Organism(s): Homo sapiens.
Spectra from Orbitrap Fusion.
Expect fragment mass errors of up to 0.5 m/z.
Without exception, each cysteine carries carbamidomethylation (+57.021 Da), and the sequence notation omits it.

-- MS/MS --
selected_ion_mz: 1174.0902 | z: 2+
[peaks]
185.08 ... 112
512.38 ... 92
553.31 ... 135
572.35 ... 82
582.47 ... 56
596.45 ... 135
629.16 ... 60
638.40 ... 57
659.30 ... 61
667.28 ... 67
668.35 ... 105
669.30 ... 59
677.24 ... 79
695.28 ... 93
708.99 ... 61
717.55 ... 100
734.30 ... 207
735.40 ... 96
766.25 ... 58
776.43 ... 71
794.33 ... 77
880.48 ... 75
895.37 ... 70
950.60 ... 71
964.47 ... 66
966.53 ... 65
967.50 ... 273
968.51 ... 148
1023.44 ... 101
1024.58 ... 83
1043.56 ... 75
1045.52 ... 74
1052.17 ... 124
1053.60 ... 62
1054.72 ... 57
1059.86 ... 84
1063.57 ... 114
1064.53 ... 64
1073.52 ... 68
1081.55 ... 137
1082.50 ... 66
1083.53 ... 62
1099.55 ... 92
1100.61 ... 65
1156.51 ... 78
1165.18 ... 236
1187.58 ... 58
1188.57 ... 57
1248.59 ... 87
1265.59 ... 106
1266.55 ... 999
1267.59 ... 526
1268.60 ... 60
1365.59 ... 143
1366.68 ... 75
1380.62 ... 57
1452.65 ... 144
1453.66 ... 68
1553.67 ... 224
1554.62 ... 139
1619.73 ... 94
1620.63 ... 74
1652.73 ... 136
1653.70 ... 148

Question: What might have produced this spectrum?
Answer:
- EDK(+8)GTGVVTSVPSDSPDDIAALR(+10) 99%

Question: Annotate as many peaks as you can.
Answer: {"185.08": "y1+", "553.31": "y5+", "668.35": "y6+", "880.48": "y8+", "967.50": "y9+", "1082.50": "y10+", "1266.55": "y12+", "1365.59": "y13+", "1452.65": "y14+", "1553.67": "y15+", "1652.73": "y16+", "1052.17": "y21++", "695.28": "b7+", "794.33": "b8+", "895.37": "b9+", "1081.55": "b11+", "1265.59": "b13+", "1380.62": "b14+", "734.30": "b15++", "677.24": "b7-H2O+", "776.43": "b8-H2O+", "964.47": "b10-H2O+", "1063.57": "b11-H2O+", "667.28": "a7+", "1053.60": "a11+", "1248.59": "b13-NH3+ or y12-H2O+", "1165.18": "precursor-H2O++", "669.30": "y6+ iso1", "968.51": "y9+ iso1", "1267.59": "y12+ iso1", "1366.68": "y13+ iso1", "1453.66": "y14+ iso1", "1554.62": "y15+ iso1", "1653.70": "y16+ iso1"}

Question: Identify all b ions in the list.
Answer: b7, b8, b9, b11, b13, b14 and b15.

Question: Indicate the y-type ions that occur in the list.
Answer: y1, y5, y6, y8, y9, y10, y12, y13, y14, y15, y16 and y21.

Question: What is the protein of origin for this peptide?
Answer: Leucine--tRNA ligase, cytoplasmic (LARS1, Q9P2J5), residues 382 to 404.